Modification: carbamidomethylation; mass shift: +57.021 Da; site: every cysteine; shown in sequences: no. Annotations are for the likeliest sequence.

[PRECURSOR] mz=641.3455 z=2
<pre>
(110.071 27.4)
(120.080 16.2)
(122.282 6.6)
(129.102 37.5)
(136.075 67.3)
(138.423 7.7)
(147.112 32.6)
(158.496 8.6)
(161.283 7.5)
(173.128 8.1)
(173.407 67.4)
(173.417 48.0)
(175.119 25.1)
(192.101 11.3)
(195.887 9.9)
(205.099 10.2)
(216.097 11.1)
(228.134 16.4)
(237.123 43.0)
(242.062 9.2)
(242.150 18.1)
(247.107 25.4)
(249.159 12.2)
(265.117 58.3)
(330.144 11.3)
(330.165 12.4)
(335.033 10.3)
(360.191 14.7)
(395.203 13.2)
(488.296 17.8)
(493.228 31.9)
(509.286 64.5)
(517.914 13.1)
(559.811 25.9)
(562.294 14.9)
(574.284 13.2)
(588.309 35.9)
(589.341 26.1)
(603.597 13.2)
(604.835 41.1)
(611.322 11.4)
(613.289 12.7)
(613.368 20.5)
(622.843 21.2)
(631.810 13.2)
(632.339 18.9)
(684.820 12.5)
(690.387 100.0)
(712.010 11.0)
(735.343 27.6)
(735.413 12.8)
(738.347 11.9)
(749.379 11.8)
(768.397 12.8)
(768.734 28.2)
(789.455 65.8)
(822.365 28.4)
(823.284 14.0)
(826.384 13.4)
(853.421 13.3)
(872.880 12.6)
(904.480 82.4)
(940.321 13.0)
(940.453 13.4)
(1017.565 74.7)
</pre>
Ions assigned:
mz,ion
129.102,y1-H2O
136.075,Imm-Y
147.112,y1
237.123,a2
247.107,b2-H2O
265.117,b2
330.165,internal TLD
360.191,b3-H2O
488.296,y4
493.228,b4
509.286,y9²⁺
559.811,y10²⁺
574.284,b5-H2O
589.341,y5
632.339,precursor-H2O²⁺
690.387,y6
789.455,y7
904.480,y8
1017.565,y9
What it could be:
1. YTLDVTTGQRK: 99%
Mods: none
Calculated monoisotopic mass: 1280.6725 Da
Share of listed intensity explained: 51%
Measured neutral mass: 1280.676 Da
Residues whose order the peaks leave open: G8-R10

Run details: Species: Homo sapiens. Proteins were subjected to digestion with trypsin. Which instrument and fragmentation? Orbitrap Fusion and HCD.